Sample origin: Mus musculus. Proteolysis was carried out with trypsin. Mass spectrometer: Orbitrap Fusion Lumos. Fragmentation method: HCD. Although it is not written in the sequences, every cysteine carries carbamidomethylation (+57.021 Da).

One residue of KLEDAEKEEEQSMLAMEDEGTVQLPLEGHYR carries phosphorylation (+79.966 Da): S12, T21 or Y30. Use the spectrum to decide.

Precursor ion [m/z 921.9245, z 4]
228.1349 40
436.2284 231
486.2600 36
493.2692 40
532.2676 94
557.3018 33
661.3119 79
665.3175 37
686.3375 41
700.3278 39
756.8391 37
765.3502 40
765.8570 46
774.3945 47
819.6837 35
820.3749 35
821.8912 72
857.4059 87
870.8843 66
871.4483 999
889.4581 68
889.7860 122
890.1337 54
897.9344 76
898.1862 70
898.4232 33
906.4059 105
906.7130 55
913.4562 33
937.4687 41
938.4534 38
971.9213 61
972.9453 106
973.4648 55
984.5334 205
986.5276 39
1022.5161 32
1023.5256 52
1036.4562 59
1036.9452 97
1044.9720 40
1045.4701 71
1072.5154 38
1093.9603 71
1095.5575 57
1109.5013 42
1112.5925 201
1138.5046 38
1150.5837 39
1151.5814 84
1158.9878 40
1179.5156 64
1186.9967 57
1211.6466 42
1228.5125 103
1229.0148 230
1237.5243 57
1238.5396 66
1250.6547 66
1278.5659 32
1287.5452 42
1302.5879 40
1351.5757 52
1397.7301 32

S12 is the modified position, so the peptide reads KLEDAEKEEEQS(ph)MLAMEDEGTVQLPLEGHYR. With the modification on S12 there is a fit to b14(2+) at 870.8843, b15(2+) at 906.4059 and b18(2+) at 1093.9603; with it on T21 there is not. Take y7(2+) at 436.2284, y7 at 871.4483 and y8 at 984.5334: this evidence fits S12 and not Y30.

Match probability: 0.99
Peak annotations: 228.1349 [int. VQ], 436.2284 [y7(2+)], 486.2600 [b4], 532.2676 [y4], 557.3018 [b5], 661.3119 [y5], 665.3175 [b11(2+)], 686.3375 [b6], 765.3502 [b13-H3PO4(2+)], 765.8570 [b13-H3PO4(2+) iso1], 774.3945 [y6], 821.8912 [b14-H3PO4(2+)], 857.4059 [b15-H3PO4(2+)], 870.8843 [b14(2+)], 871.4483 [y7], 906.4059 [b15(2+)], 971.9213 [b16(2+)], 984.5334 [y8], 1036.4562 [b17(2+)], 1044.9720 [b18-H3PO4(2+)], 1045.4701 [b18-H3PO4(2+) iso1], 1072.5154 [b9], 1093.9603 [b18(2+)], 1095.5575 [y9-NH3], 1109.5013 [b19-H3PO4(2+)], 1112.5925 [y9], 1186.9967 [b20(2+)], 1211.6466 [y10], 1228.5125 [b21-H2O(2+)], 1229.0148 [b21-NH3(2+)], 1237.5243 [b21(2+)]